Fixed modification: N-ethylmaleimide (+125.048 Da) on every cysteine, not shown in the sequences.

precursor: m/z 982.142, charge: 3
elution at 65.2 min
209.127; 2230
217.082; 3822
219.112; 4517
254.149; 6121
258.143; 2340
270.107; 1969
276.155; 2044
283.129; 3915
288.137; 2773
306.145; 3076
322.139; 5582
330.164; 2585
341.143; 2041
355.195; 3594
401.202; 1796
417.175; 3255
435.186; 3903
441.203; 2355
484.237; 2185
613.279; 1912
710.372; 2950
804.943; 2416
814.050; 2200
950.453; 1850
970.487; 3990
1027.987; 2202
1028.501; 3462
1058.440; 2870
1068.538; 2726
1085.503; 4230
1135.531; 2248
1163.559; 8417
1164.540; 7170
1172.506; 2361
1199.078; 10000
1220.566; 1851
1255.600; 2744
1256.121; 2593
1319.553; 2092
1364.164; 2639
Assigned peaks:
| m/z | ion |
|---|---|
| 217.082 | int SE |
| 219.112 | b2 |
| 258.143 | y2-18 |
| 276.155 | y2 |
| 288.137 | b3-18 |
| 306.145 | b3 |
| 322.139 | int GTY |
| 330.164 | int SEI |
| 401.202 | int ASEI |
| 417.175 | b4-18 |
| 435.186 | b4 |
| 710.372 | y6 |
| 970.487 | y18(2+) |
| 1027.987 | y19(2+) |
| 1068.538 | y9 |
| 1085.503 | y20(2+) |
| 1163.559 | y22(2+) |
| 1199.078 | y23(2+) |
| 1255.600 | y24(2+) |
What it could be:
* FASEIAGVDDLGTTGRGNDMQVGTYIEK, 90%
Chemical formula: C125H198N34O46S | Share of listed intensity explained: 55% | Source protein: NADH-ubiquinone oxidoreductase 75 kDa subunit, mitochondrial (Ndufs1, Q66HF1) | Organism: Rattus norvegicus

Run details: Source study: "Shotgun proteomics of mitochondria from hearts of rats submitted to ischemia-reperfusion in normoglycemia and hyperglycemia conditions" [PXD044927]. Material from Rattus norvegicus was analysed. Sample conditions: material: cardiac mitochondria; treatment: ex vivo ischemia-reperfusion; medium: hyperglycemic Krebs-Henseleit buffer. The protease used was trypsin. Instrument of acquisition: Q Exactive HF.